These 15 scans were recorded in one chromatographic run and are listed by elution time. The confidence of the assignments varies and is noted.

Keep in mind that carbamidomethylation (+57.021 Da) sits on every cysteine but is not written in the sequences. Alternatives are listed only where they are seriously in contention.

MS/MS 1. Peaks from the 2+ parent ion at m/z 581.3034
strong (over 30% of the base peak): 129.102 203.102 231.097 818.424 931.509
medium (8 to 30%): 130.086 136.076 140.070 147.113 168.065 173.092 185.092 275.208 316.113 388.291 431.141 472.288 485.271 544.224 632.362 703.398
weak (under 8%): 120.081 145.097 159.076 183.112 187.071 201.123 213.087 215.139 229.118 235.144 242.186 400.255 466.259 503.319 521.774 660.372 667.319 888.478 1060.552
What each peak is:
a2	203.102
b2	231.097
y8	931.509
y7	818.424
y1-H2O	129.102
y6	703.398
y1	147.113
y2	275.208
y3	388.291
internal-DAED	431.141
y1-NH3	130.086
internal-DAE	316.113
y5	632.362
y4	503.319
internal-DA-CO	159.076
internal-LD	229.118
y8 2+	466.259
internal-LD-CO	201.123
y9-H2O 2+	521.774
internal-LK	242.186
y9	1060.552
internal-DA	187.071
b2-H2O	213.087
First choice: TELDAEDLKK, secure, 99%
Chemical formula: C49H84N12O20; Mass error: -0.2 ppm; Organism: Fervidobacterium pennivorans; Specificity: one end was not made by the enzyme

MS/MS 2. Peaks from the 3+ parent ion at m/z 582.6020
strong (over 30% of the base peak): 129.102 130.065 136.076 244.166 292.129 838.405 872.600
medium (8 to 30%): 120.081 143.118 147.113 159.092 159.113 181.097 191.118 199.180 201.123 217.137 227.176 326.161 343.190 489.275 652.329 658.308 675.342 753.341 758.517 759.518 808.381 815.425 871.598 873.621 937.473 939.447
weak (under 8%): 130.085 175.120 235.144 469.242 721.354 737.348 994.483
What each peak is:
immonium Y	136.076
y1-H2O	129.102
y2	244.166
y8	838.405
y1	147.113
b2-NH3	326.161
b2	343.190
b4	658.308
immonium W	159.092
y7	737.348
y1-NH3	130.085
First choice: WRPW(diox)YSTSGTTM(ox)PK, uncertain, 40%

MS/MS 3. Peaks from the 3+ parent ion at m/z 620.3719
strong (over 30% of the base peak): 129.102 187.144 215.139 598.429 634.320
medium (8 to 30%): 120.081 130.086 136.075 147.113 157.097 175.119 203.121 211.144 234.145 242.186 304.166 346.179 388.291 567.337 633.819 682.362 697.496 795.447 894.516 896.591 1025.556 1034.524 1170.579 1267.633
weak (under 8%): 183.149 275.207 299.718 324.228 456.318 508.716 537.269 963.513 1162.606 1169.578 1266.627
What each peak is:
y1-H2O	129.102
y5	598.429
y1	147.113
b2	242.186
y8	896.591
y6	697.496
y1-NH3	130.086
y3	388.291
y2	275.207
b8	963.513
b10	1162.606
internal-PIL	324.228
y5 2+	299.718
b4	456.318
First choice: KITIW(kyn)TSEAQVPILKK, probable, 85%
Chemical formula: C86H147N21O24; Mass error: +0.6 ppm; Organism: Fervidobacterium pennivorans

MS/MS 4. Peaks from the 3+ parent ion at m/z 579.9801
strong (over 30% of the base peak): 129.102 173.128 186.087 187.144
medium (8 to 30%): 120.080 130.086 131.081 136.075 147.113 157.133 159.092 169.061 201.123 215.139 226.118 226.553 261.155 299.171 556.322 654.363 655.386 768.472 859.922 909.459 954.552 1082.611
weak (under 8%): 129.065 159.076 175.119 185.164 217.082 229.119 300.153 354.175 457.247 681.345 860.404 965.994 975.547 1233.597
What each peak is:
a2	187.144
y6	655.386
b2	215.139
y8	954.552
y12 2+	654.363
y10	1082.611
y7	768.472
y5	556.322
immonium W	159.092
y1	175.119
y4	457.247
internal-PQGA	354.175
First choice: TLESPQGAWIVVN(-nh3)GKR, favoured, 70%

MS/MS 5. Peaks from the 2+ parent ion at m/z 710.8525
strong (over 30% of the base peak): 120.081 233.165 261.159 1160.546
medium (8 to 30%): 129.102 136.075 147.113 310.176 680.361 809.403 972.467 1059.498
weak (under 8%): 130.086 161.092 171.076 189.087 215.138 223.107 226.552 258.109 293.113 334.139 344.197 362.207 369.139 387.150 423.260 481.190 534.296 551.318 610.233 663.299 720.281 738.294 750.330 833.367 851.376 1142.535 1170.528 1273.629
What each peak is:
immonium F	120.081
a2	233.165
y9	1160.546
b2	261.159
y8	1059.498
y7	972.467
immonium Y	136.075
y6	809.403
y1-H2O	129.102
y1	147.113
y2	310.176
y5	680.361
y3	423.260
y4	551.318
internal-TS-CO	161.092
y1-NH3	130.086
internal-LT	215.138
b3	362.207
internal-TS	189.087
internal-EQ(deam)Q	387.150
internal-TS-H2O	171.076
y10	1273.629
y4-NH3	534.296
internal-YE	293.113
internal-EQ(deam)Q-H2O	369.139
internal-Q(deam)Q	258.109
y9-H2O	1142.535
internal-TSYE	481.190
b3-H2O	344.197
First choice: FLTSYEQ(deam)QLYK, secure, 98%
Chemical formula: C67H97N13O21; Mass error: -1.2 ppm; Organism: Fervidobacterium pennivorans

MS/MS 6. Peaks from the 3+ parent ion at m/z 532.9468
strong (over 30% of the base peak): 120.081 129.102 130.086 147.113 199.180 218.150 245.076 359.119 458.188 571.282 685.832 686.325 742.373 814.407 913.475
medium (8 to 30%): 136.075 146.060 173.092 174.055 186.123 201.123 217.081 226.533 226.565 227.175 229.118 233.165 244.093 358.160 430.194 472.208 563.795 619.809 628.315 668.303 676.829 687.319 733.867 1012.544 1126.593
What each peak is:
a2	199.180
y7	913.475
y1-H2O	129.102
y1	147.113
internal-DEN	359.119
y11 2+	685.832
y6	814.407
y12 2+	742.373
y2	218.150
y4	571.282
y1-NH3	130.086
internal-DE	245.076
internal-DENV	458.188
internal-LD	229.118
internal-DE-CO	217.081
immonium Y	136.075
y10 2+	628.315
y8	1012.544
y2-NH3	201.123
y5-H2O	668.303
b2	227.175
y9 2+	563.795
y9	1126.593
internal-EN	244.093
y10-NH3 2+	619.809
internal-LDE	358.160
y12-NH3 2+	733.867
y11-H2O 2+	676.829
First choice: ILDENVVKDYW(kyn)AK, probable, 90%
Chemical formula: C73H113N17O23; Mass error: -0.6 ppm; Organism: Fervidobacterium pennivorans

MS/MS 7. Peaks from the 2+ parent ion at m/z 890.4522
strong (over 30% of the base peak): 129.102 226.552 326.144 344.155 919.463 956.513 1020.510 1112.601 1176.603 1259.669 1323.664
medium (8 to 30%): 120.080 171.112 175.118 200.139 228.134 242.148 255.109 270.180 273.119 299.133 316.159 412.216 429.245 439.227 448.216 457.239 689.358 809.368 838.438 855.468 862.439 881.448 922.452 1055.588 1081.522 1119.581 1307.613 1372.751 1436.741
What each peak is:
y13	1323.664
y13-CH4SO	1259.669
b5	344.155
y12	1176.603
y10	1020.510
y12-CH4SO	1112.601
y10-CH4SO	956.513
b5-H2O	326.144
y9	919.463
a5	316.159
b6	457.239
y9-CH4SO	855.468
a6	429.245
y1	175.118
y14	1436.741
internal-GAI	242.148
b6-H2O	439.227
y14-CH4SO	1372.751
y11	1119.581
y8	862.439
immonium F	120.080
b4	273.119
parent-H2O 2+	881.448
b4-H2O	255.109
First choice: SGAGAIFGVTGGVM(ox)EAALR, secure, 99%
Chemical formula: C76H126N22O25S; Mass error: -4.9 ppm; Organism: Fervidobacterium pennivorans; Specificity: one end was not made by the enzyme

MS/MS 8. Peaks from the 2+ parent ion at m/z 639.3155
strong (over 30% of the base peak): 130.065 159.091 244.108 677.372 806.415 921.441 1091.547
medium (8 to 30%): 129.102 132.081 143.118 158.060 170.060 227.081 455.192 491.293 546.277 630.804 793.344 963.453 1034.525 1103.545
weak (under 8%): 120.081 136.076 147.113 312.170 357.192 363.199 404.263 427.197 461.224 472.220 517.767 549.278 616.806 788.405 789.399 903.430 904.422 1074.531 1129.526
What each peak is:
immonium W	159.091
y7	921.441
y9	1091.547
b2	244.108
y5	677.372
y6	806.415
y4	491.293
y8	1034.525
parent-NH3 2+	630.804
y9 2+	546.277
y1-H2O	129.102
y8 2+	517.767
y6-H2O	788.405
y7-NH3	904.422
y7-H2O	903.430
y1	147.113
y3	404.263
y7 2+	461.224
b4	472.220
y9-NH3	1074.531
b3	357.192
First choice: WGIDEWSTRK, secure, 99%
Chemical formula: C58H84N16O17; Mass error: -2.8 ppm; Organism: Fervidobacterium pennivorans; Specificity: one end was not made by the enzyme

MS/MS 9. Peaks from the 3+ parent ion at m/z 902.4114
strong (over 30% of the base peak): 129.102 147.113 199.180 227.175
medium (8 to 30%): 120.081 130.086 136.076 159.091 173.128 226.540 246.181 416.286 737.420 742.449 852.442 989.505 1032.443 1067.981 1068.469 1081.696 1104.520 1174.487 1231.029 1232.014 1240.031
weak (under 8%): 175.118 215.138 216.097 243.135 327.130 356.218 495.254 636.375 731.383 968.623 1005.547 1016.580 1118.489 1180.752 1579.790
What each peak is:
a2	199.180
b2	227.175
y1	147.113
y1-H2O	129.102
y2	246.181
y1-NH3	130.086
immonium F	120.081
immonium Y	136.076
y9	989.505
y22 2+	1240.031
y7	737.420
y8	852.442
immonium W	159.091
y4	416.286
y22-H2O 2+	1231.029
y18 2+	1032.443
y20 2+	1118.489
internal-LE	243.135
internal-LE-CO	215.138
internal-NT	216.097
b3	356.218
y9 2+	495.254
y6	636.375
First choice: LLENTAFDFNGNGWDHDTGYGLVK plus a sodium ion in place of a proton (+21.982 Da), site not determined, probable, 90%
Organism: Fervidobacterium pennivorans

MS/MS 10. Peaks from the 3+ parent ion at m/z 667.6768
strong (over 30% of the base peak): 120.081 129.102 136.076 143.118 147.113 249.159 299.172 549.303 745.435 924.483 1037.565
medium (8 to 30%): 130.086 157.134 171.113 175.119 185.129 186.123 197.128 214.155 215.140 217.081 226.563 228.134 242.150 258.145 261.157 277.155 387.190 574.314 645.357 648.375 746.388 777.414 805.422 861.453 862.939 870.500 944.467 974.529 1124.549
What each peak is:
immonium Y	136.076
a2	249.159
y1-H2O	129.102
internal-AVQ	299.172
y1	147.113
y16 2+	862.939
y5	574.314
y6	645.357
b2	277.155
y17 2+	944.467
y1-NH3	130.086
y15 2+	805.422
y14-NH3 2+	746.388
y3-NH3	387.190
internal-AAV	242.150
y10	1124.549
y2-H2O	258.145
First choice: IYDTLGTLSEQIAAVQEK with a sodium ion in place of a proton (+21.982 Da) (unlocalised), uncertain, 40%

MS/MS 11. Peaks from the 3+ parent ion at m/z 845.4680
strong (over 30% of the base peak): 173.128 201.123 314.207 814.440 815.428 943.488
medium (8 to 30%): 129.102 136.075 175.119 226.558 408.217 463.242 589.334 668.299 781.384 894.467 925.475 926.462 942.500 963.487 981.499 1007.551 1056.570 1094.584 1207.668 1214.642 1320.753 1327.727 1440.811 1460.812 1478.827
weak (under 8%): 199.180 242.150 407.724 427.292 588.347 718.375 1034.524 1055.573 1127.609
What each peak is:
y7	815.428
b2	201.123
a2	173.128
b3	314.207
y8	943.488
b11	1207.668
b10	1094.584
y9	1056.570
y1	175.119
y11	1214.642
b9	981.499
y7 2+	408.217
y8-NH3	926.462
y8-H2O	925.475
y12	1327.727
y5	589.334
b14-H2O	1460.812
y8-H2O 2+	463.242
y13	1440.811
b9-H2O	963.487
b14	1478.827
b12	1320.753
internal-IQ	242.150
y10	1127.609
y6	718.375
b4	427.292
First choice: SILITDSNHIILSAIQPETIAQ(deam)R, probable, 90%
Chemical formula: C111H188N30O37; Mass error: +2.8 ppm; Organism: Fervidobacterium pennivorans

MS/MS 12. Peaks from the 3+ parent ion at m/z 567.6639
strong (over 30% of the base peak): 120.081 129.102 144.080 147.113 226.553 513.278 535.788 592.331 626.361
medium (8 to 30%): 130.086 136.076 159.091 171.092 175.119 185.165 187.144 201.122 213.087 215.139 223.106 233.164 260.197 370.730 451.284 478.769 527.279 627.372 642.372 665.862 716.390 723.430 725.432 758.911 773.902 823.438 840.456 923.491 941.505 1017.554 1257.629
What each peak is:
immonium F	120.081
y1-H2O	129.102
y1	147.113
y8 2+	451.284
y1-NH3	130.086
y2	260.197
y3 2+	187.144
a2	185.165
First choice: VIT(-h2o)ELFDFRPGAIIK, outside chance, 15%; or VITELFD(-h2o)FRPGAIIK, outside chance, 15%; or VITE(-h2o)LFDFRPGAIIK, outside chance, 10%
Localization is not certain.

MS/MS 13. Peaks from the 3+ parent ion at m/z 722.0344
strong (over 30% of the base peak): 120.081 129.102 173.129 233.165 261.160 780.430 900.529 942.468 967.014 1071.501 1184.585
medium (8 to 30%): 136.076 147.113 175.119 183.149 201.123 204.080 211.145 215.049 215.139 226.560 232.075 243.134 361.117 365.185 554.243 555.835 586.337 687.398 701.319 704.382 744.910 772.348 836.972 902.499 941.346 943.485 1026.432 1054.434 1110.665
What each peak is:
y18 2+	967.014
y15 2+	780.430
y8	900.529
y17 2+	902.499
y16 2+	836.972
a10	1026.432
b2	232.075
y10	1110.665
y1	175.119
b9	941.346
b3	361.117
b10	1054.434
y14 2+	744.910
y10 2+	555.835
a2	204.080
First choice: ACEMLADAGIPLGNQTVLLR plus a sodium ion in place of a proton (+21.982 Da), site not determined, uncertain, 40%

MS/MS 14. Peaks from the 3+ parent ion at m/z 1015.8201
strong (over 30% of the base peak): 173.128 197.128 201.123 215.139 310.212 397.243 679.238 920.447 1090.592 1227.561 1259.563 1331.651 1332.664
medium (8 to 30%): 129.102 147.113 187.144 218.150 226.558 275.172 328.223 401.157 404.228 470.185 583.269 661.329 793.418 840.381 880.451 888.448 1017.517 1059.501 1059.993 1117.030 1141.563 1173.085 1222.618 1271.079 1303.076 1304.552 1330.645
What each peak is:
b3-H2O	310.212
b2	215.139
y21 2+	1259.563
y21-CH4SO 2+	1227.561
y15 2+	920.447
y2-NH3	201.123
b2-H2O	197.128
internal-PGMDYD	679.238
b3	328.223
y22 2+	1303.076
y15-CH4SO 2+	888.448
y22-CH4SO 2+	1271.079
a2	187.144
y1-H2O	129.102
y3	404.228
y1	147.113
y17 2+	1059.501
y2	218.150
y5	661.329
First choice: LTLLSPGMDYDPMRAQTAM(ox)YIEQWAK, favoured, 65%; or LTLLSPGMDYDPM(ox)RAQTAMYIEQWAK, outside chance, 20%
Localization is not certain.
Organism: Fervidobacterium pennivorans

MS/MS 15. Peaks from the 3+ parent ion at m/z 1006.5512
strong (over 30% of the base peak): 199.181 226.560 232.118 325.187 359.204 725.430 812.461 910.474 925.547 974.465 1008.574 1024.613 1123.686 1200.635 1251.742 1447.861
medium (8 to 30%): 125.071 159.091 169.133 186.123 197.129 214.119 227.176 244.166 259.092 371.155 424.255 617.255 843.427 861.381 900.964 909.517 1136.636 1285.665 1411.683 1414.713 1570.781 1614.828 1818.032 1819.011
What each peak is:
y9	925.547
y10	1024.613
y8	812.461
y7	725.430
y11	1123.686
internal-PVQ	325.187
y3	359.204
y14	1447.861
y12	1251.742
b10	1200.635
a2	199.181
internal-PVQV	424.255
internal-PDGT	371.155
internal-PV-CO	169.133
b2	227.176
b7	843.427
b14	1570.781
b10-CH4SO	1136.636
y18 2+	909.517
internal-PV	197.129
First choice: ILPKEDM(ox)PFLPDGTPVQVVLSPLGVPSR, probable, 90%
Chemical formula: C138H225N33O40S; Mass error: +0.3 ppm; Organism: Fervidobacterium pennivorans; Specificity: one end was not made by the enzyme

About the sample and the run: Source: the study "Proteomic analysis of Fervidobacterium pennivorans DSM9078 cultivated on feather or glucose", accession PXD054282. Taxonomy: Fervidobacterium pennivorans DSM 9078. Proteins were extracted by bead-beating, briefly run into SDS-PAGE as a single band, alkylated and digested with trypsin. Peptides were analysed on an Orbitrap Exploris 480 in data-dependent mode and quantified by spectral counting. The sample: strain: DSM 9078; genome: CP003260. Digestion protease: trypsin. Note that the instrument was Orbitrap Exploris 480.